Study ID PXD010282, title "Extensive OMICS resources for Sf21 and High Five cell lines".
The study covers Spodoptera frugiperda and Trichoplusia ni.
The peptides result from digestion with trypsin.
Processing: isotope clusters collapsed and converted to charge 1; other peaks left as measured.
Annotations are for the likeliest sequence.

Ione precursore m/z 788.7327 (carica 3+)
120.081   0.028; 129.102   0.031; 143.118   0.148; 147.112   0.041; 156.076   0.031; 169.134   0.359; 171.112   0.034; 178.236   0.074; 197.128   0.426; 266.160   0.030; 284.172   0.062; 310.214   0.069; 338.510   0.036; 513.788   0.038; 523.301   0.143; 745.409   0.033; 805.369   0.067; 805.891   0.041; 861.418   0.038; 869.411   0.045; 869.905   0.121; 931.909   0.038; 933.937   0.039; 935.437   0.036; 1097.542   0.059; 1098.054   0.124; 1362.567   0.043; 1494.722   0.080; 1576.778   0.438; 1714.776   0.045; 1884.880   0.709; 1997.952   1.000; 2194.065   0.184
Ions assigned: 147.112 is y1 | 284.172 is y2 | 523.301 is y5 | 1494.722 is y13 | 805.369 is y14++ | 869.411 is y15++ | 1884.880 is y16 | 1997.952 is y17 | 2194.065 is y19 | 1097.542 is y19++ | 171.112 is b2 | 129.102 is y1-H2O | 266.160 is y2-H2O | 933.937 is y16-H2O++ | 143.118 is a2 | 169.134 is internal-PV-CO | 197.128 is internal-PV | 310.214 is internal-IPV | 120.081 is immonium F
Hits:
1. GIPVIFQDELEERGEEPAAHK [probable, 90%]
PTMs: none; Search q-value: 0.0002; Neutral mass: 2363.176 Da